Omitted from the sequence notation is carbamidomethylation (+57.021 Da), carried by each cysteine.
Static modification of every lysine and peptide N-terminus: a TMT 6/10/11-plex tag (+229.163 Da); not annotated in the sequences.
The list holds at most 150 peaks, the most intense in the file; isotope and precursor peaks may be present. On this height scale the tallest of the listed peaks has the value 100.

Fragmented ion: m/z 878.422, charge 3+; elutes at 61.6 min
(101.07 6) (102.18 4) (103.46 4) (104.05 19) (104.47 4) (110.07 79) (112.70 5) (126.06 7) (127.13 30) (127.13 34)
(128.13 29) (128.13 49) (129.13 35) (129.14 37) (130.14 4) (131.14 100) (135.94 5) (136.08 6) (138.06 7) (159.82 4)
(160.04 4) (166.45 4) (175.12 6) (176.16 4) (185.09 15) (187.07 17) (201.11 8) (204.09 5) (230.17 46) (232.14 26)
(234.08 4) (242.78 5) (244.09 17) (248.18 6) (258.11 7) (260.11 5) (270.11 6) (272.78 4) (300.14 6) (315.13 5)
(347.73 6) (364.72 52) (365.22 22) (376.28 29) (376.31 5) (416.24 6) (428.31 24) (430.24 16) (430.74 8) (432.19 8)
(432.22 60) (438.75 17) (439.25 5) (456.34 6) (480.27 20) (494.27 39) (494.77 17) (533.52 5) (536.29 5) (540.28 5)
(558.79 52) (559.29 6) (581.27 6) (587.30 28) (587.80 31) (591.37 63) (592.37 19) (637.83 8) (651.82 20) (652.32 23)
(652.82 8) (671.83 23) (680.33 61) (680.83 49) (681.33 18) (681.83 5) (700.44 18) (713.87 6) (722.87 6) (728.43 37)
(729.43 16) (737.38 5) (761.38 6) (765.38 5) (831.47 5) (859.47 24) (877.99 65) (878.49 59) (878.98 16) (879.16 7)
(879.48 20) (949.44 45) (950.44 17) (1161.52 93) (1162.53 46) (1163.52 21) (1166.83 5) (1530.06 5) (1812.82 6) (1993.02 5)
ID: VVYHMQEGEGIPDGMTLDAEGR
Conf.: very high
Modifications: only the fixed ones; Theoretical neutral mass: 2632.2464 Da; Intensity explained: 78%; Bond coverage: 15 of 21; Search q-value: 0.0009; Precursor neutral mass: 2632.244 Da; Stretches of unproven order: V1-V2, P12-D13, G14-M15, T16-D18, A19-E20
Explained peaks: [(175.12, "y1 +R"), (232.14, "y2 +G"), (432.22, "y4 +AE"), (761.38, "y7 +TLD"), (949.44, "y9 +GM"), (1161.52, "y11 +PD"), (581.27, "y11²⁺"), (428.31, "b2 +VV"), (591.37, "b3 +Y"), (728.43, "b4 +H"), (364.72, "b4²⁺"), (859.47, "b5 +M"), (430.24, "b5²⁺"), (494.27, "b6²⁺ +Q"), (558.79, "b7²⁺ +E"), (587.30, "b8²⁺ +G"), (651.82, "b9²⁺ +E"), (680.33, "b10²⁺ +G"), (671.83, "b10-NH3²⁺"), (700.44, "a4"), (831.47, "a5"), (187.07, "int. EG"), (244.09, "int. GEG"), (258.11, "int. QE"), (260.11, "int. MQ"), (270.11, "int. PDG"), (315.13, "int. QEG"), (101.07, "imm(Q)"), (104.05, "imm(M)"), (110.07, "imm(H)"), (136.08, "imm(Y)"), (230.17, "intact tag"), (127.13, "tag reporter"), (127.13, "tag reporter"), (128.13, "tag reporter"), (128.13, "tag reporter"), (129.13, "tag reporter"), (129.14, "tag reporter"), (130.14, "tag reporter"), (131.14, "tag reporter"), (365.22, "b4²⁺ M+1"), (430.74, "b5²⁺ M+1"), (494.77, "b6²⁺ M+1"), (559.29, "b7²⁺ M+1"), (587.80, "b8²⁺ M+1"), (592.37, "b3 M+1"), (652.32, "b9²⁺ M+1"), (652.82, "b9²⁺ M+2"), (680.83, "b10²⁺ M+1"), (681.33, "b10²⁺ M+2"), (681.83, "b10²⁺ M+3"), (729.43, "b4 M+1"), (950.44, "y9 M+1"), (1162.53, "y11 M+1"), (1163.52, "y11 M+2")]

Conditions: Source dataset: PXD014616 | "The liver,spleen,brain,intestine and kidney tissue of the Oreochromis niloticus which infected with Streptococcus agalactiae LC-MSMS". The sample material stems from Oreochromis niloticus niloticus. Digestion was done with trypsin. Fragmentation: HCD; instrument: Q Exactive.